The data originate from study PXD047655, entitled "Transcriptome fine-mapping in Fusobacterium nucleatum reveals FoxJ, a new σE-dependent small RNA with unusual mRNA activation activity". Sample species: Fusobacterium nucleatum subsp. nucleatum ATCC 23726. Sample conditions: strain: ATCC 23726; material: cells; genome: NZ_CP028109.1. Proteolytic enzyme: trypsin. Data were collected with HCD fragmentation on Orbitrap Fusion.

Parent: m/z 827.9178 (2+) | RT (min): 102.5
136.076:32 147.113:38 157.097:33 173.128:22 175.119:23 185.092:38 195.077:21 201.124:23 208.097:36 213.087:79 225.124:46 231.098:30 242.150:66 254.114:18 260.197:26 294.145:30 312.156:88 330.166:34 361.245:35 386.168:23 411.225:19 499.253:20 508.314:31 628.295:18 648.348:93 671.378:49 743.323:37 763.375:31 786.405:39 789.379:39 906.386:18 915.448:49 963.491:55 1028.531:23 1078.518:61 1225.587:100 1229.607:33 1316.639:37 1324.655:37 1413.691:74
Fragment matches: 1413.691 is y12, 242.150 is b2, 915.448 is y7, 671.378 is y5, 225.124 is b2-NH3, 786.405 is y6, 147.113 is y1, 1316.639 is y11, 361.245 is y3, 1229.607 is y10, 136.076 is imm Y, 508.314 is y4, 260.197 is y2, 386.168 is PSSN internal, 1028.531 is y8, 499.253 is PSSNL internal, 628.295 is PSSNLE internal
Suggested sequence: LQPSSNLEDYFTLK, secure
Modified residues: none
Chemical formula: C75H115N17O25
Precursor error: -2.4 ppm